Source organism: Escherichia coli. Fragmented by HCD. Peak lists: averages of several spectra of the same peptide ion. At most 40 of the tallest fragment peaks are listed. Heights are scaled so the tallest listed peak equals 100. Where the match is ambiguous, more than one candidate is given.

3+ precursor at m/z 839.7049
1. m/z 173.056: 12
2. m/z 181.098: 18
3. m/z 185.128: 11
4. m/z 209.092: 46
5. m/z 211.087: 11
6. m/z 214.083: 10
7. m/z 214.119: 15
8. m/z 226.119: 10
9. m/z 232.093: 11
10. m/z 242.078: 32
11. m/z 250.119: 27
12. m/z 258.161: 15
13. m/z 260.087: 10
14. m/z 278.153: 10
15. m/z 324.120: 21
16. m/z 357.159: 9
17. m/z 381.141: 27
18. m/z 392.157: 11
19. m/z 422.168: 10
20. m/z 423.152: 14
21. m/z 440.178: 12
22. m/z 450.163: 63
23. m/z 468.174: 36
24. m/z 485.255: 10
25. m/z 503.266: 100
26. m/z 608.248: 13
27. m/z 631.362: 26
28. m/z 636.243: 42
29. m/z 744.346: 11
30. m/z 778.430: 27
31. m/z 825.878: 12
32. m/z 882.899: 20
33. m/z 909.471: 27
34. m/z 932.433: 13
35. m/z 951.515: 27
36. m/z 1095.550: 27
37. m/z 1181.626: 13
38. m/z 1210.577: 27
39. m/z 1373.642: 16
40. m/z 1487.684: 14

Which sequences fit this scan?
1. Q[Gln->pyro-Glu]PDGSWVNYNYDWMFKPGAMK (confidence 99%)

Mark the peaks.
y2 +MK 278.153 | y5 +PGA 503.266 | y6 +K 631.362 | y7 +F 778.430 | y8 +M 909.471 | y9 +W 1095.550 | y10 +D 1210.577 | y11 +Y 1373.642 | y12 +N 1487.684 | y12++ 744.346 | y13++ +Y 825.878 | y14++ +N 882.899 | y15++ +V 932.433 | b2 +Q[Gln->pyro-Glu]P 209.092 | b3 +D 324.120 | b4 +G 381.141 | b5 +S 468.174 | b5-H2O 450.163 | b6-H2O 636.243 | a2 181.098 | a5 440.178 | internal-DG 173.056 | internal-VN 214.119 | internal-PGA 226.119 | internal-DGS-H2O 242.078 | internal-DGS 260.087 | internal-PGAM 357.159 | internal-NYN 392.157